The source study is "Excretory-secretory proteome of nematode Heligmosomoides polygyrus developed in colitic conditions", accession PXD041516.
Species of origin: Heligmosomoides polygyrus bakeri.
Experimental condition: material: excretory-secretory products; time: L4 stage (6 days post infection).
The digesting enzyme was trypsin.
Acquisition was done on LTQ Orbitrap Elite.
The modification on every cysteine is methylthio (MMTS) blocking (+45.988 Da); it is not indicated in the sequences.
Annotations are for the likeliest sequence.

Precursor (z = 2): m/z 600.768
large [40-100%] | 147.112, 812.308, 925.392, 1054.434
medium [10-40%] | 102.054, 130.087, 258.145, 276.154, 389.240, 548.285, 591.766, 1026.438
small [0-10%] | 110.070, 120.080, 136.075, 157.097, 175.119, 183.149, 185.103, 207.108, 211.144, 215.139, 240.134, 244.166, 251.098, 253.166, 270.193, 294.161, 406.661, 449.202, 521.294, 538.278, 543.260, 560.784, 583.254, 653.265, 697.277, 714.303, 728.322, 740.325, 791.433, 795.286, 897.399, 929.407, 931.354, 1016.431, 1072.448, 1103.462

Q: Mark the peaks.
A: 147.112 y_1; 276.154 y_2; 389.240 y_3; 653.265 y_5; 931.354 y_7; 270.193 b_2; 548.285 b_4; 697.277 b_5; 812.308 b_6; 406.661 b_6++; 925.392 b_7; 1054.434 b_8; 130.087 y_1-NH3; 258.145 y_2-H2O; 253.166 b_2-NH3; 795.286 b_6-NH3; 897.399 a_7; 1026.438 a_8; 591.766 p-H2O++; 102.054 Imm-E; 136.075 Imm-Y

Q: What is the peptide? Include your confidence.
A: LRYDCDLEK
Reliability: 0.90